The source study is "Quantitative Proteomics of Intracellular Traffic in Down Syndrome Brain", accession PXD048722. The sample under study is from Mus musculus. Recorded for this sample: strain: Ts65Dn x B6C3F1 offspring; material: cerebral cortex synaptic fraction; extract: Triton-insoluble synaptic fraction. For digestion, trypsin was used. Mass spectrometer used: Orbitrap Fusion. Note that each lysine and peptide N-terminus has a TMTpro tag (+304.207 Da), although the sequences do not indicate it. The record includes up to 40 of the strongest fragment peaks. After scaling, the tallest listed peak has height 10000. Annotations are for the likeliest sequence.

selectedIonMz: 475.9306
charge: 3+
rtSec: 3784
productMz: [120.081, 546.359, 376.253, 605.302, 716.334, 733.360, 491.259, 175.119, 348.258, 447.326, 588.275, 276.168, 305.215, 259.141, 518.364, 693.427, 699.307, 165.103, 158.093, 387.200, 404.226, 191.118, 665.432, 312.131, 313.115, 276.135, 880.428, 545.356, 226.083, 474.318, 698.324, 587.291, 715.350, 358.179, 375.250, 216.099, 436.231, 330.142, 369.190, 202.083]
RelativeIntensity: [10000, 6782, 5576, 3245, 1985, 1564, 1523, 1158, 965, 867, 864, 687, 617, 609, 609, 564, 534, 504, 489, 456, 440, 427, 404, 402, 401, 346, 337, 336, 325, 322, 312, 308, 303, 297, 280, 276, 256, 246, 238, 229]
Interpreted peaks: y1 +R at 175.119; y2 +T at 276.168; y3 +Q at 404.226; y4 +S at 491.259; y5 +N at 605.302; y6 +Q at 733.360; y7 +F at 880.428; b1 +A at 376.253; b3 +VA at 546.359; b4 +F at 693.427; y1-NH3 at 158.093; y2-NH3 at 259.141; y3-NH3 at 387.200; y5-H2O at 587.291; y5-NH3 at 588.275; y6-H2O at 715.350; y6-NH3 at 716.334; y6-H2O^2 at 358.179; a1 at 348.258; a2 at 447.326; a3 at 518.364; a4 at 665.432; internal NS at 202.083; internal SQ at 216.099; internal FQ at 276.135; internal QNS-H2O at 312.131; internal QNS at 330.142; imm F at 120.081; cleaved tag at 305.215
Rank 1: AVAFQNSQTR (very strong)
Elemental formula: C55[13C]7H101N17[15N]2O19
Theoretical neutral mass: 1424.7697 Da
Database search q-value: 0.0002
Protein: Cytochrome b-c1 complex subunit 2, mitochondrial (Uqcrc2, Q9DB77)
Organism: Mus musculus